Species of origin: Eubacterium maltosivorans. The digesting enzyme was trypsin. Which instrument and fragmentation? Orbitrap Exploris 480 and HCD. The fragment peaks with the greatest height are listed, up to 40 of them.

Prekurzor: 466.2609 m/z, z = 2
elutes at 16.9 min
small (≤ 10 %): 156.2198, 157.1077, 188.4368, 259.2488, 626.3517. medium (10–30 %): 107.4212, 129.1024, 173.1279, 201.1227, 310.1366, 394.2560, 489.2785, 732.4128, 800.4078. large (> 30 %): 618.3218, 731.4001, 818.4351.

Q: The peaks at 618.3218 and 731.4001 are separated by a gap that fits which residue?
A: That is a gap of 113.0783, so it matches leucine or isoleucine (L/I) (residue mass 113.0841).

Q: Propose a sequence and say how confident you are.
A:
1) ISLENSIR, high, 90%

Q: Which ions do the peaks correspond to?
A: y1-H2O+ 157.1077 | a2+ 173.1279 | b2+ 201.1227 | y4+ 489.2785 | y5+ 618.3218 | y6+ 731.4001 | y7+ 818.4351

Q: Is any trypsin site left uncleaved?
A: Zero missed sites.

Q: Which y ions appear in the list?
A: y4, y5, y6 and y7.